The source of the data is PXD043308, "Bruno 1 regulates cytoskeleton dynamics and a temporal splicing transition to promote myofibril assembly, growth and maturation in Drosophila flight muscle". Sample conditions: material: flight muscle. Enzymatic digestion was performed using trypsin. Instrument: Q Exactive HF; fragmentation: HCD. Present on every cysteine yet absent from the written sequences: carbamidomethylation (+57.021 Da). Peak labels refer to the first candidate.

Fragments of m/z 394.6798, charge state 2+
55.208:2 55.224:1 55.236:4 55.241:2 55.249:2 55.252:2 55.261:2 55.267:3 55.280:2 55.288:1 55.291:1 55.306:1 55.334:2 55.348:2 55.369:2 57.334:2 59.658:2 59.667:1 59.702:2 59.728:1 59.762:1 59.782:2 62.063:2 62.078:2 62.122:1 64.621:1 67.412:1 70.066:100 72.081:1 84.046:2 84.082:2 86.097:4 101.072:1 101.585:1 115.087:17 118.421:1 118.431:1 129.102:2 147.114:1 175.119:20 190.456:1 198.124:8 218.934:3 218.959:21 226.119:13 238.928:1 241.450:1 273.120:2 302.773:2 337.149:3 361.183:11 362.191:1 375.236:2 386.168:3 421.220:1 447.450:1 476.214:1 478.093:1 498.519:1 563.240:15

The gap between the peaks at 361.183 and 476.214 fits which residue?
The gap amounts to 115.031; the matching residue is aspartate (D) at residue mass 115.027.

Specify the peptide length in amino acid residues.
7 residues long.

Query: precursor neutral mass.
Subtract 1.00728 from the m/z and multiply the result by 2: 787.345 Da.

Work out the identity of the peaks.
70.066 → immonium P
84.046 → immonium Q-NH3
101.072 → immonium Q
175.119 → y1
198.124 → a2
226.119 → b2
273.120 → y2-NH3
337.149 → y6-H2O^2
361.183 → y3
386.168 → p-NH3^2
476.214 → y4
563.240 → y5

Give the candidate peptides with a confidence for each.
  PQSDADR (90%)

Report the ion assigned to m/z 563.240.
The peak at m/z 563.240 comes from y5, that is, the last 5 residues (SDADR), charge 1+.

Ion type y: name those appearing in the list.
y1, y3, y4 and y5.

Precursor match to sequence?
m/z calculated: 394.6803. Resulting error: -1.3 ppm.